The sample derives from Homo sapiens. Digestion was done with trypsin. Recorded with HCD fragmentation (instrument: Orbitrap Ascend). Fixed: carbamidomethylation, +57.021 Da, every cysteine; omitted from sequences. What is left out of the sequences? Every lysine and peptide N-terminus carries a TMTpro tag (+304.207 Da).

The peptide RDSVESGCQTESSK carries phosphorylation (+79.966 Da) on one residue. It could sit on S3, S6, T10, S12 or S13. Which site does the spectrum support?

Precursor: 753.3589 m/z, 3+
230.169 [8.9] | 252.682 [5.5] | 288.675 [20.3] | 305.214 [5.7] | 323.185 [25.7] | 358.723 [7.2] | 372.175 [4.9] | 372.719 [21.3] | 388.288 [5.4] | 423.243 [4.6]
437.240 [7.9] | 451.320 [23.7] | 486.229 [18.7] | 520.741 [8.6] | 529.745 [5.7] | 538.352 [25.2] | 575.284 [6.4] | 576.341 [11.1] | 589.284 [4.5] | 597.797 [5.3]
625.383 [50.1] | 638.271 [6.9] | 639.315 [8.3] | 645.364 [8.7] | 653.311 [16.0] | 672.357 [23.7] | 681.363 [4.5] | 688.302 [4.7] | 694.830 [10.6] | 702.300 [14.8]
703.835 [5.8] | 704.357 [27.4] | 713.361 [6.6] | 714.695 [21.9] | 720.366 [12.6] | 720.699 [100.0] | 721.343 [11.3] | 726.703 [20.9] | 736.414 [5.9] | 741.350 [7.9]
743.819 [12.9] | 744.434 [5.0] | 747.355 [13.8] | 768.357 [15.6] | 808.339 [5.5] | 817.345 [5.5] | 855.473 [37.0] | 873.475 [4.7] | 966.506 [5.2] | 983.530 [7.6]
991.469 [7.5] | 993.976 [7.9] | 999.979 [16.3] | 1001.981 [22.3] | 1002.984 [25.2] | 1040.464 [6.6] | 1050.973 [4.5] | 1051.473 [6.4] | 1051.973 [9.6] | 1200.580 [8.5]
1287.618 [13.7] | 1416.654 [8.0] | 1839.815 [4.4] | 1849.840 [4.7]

With the modification at S3, the peptide reads RDS[+79.9663]VESGCQTESSK. What is seen for b5++ at 486.229, y9 at 1287.618 and y10 at 1416.654 fits S3 and does not fit S6. The ion evidence from b5++ at 486.229, b9++ at 702.300 and y5 at 855.473 matches a modified S3 and not a modification on T10. Checked against b5++ at 486.229, y3 at 625.383 and y5 at 855.473: S3 fits, no fit for S12.

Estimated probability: 99%
Matched peaks: 288.68 b2++; 305.21 intact tag; 323.19 b3-H3PO4++; 372.18 b3++; 372.72 b4-H3PO4++; 437.24 b5-H3PO4++; 451.32 y1; 486.23 b5++; 520.74 b6-H2O++; 529.75 b6++; 538.35 y2; 576.34 b2; 589.28 b8-H3PO4++; 625.38 y3; 638.27 b8++; 645.36 b3-H3PO4; 653.31 b9-H3PO4++; 702.30 b9++; 703.84 b10-H3PO4++; 720.70 prec-H3PO4+++; 736.41 y4-H2O; 743.82 b10-H2O++; 744.43 b4-H3PO4; 747.36 prec-H2O+++; 768.36 b11-H3PO4++; 808.34 b11-H2O++; 817.35 b11++; 855.47 y5; 873.48 b5-H3PO4; 966.51 y6-NH3; 983.53 y6; 1040.46 b6-H2O; 1200.58 y8; 1287.62 y9; 1416.65 y10